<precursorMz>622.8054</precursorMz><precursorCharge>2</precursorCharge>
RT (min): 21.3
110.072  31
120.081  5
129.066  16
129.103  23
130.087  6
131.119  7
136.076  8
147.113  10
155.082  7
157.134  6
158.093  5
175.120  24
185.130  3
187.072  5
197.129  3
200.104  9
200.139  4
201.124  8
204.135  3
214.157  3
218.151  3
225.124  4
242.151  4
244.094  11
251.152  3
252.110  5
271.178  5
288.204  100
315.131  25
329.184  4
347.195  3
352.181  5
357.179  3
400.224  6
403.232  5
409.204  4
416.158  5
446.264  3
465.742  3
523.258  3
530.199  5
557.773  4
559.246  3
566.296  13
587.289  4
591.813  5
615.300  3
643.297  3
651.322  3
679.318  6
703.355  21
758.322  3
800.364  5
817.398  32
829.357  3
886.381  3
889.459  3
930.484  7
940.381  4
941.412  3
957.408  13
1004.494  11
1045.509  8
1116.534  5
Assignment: AGADINHYDIR - 99%
Modified residues: none; Elemental formula: C53H81N17O18; Matched intensity: 69%; Bonds covered: 10 of 10; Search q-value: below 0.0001; Residues whose order the peaks leave open: none
Peak identities: H immonium 110.072, b2 129.066, Y immonium 136.076, y1-NH3 158.093, y1 175.120, int(AD) 187.072, b3 200.104, int(GAD) 244.094, int(NH) 252.110, y2-NH3 271.178, y2 288.204, b4 315.131, y5 2+ 352.181, y3 403.232, y6 2+ 409.204, int(HYD) 416.158, y7 2+ 465.742, y8 2+ 523.258, int(NHYD) 530.199, y4 566.296, y10 2+ 587.289, a7 651.322, b7 679.318, y5 703.355, y6 817.398, y7 930.484, b9-NH3 940.381, b9 957.408, y8 1045.509
Looks chimeric with: IQDGGTEVVEAK, charge 2, m/z 623.32; its peaks: y1 147.113, y2 218.151, b2 242.151, y3 347.195, b3 357.179, y4 446.264, y10 1004.494

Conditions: Cleavage enzyme: trypsin. The data were collected using HCD fragmentation.